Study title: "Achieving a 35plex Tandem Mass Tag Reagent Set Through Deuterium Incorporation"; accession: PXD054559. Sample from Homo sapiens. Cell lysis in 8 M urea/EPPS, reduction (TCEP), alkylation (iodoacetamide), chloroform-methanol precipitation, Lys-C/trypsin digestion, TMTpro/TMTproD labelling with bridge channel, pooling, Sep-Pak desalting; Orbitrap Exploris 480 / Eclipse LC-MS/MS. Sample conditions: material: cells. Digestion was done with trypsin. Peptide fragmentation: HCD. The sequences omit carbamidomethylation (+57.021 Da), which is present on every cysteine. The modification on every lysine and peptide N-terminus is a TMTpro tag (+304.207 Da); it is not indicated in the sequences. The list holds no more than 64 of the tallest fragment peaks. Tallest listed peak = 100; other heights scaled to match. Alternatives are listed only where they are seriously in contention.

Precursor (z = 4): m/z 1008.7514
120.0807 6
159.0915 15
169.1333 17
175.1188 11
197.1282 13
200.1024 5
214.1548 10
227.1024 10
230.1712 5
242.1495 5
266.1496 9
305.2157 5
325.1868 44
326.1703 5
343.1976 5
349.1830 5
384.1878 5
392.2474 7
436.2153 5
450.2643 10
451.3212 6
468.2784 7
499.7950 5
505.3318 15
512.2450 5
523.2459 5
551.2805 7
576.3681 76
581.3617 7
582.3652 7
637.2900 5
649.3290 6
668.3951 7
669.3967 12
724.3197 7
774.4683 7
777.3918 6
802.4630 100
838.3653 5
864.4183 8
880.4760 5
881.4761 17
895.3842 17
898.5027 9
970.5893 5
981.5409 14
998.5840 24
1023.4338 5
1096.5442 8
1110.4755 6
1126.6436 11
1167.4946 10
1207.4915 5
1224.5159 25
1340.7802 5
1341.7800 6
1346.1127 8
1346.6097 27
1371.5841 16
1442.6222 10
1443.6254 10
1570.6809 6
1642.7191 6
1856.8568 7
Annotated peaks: b5 (802.4630), b3 (576.3681), internal-PVQ (325.1868), y27++ 13C (1346.6097), y13 (1224.5159), b7 (998.5840), internal-PV-CO (169.1333), y9 (895.3842), y14 (1371.5841), immonium W (159.0915), b2 (505.3318), internal-PV (197.1282), b8 (1126.6436), y1 (175.1188), internal-QI-CO (214.1548), y12 (1167.4946), internal-PE (227.1024), y15 13C (1443.6254), y15 (1442.6222), internal-PPA (266.1496), y27++ (1346.1127), y7 (724.3197), a5 (774.4683), b1 (392.2474), internal-PEPVQ (551.2805), y11 (1110.4755), immonium F (120.0807), y16 (1570.6809), b10 13C (1341.7800), y8 (838.3653), y10 (1023.4338), y3 (349.1830), a7 (970.5893), whole tag (305.2157), y6 (637.2900), b10 (1340.7802), y4 (436.2153), internal-EPV (326.1703), internal-PSAQ (384.1878), internal-QI (242.1495), internal-QIT (343.1976), y13-NH3 (1207.4915), internal-PSAQQ (512.2450), y5 (523.2459), internal-AQ (200.1024)
Possible identities:
- SLAPEPVQITPPAPSAQQSWAQAFGGSQGNSNSSSSR isolated at M+1 - probable, 85%
- anything else - unlikely, 15%
Formula: C166[13C]7H269N49[15N]2O60
Calculated monoisotopic mass: 4029.9741 Da
Explained intensity: 80%
Bond coverage: 22 of 36
Observed mass: 4030.976 Da (M+1 peak)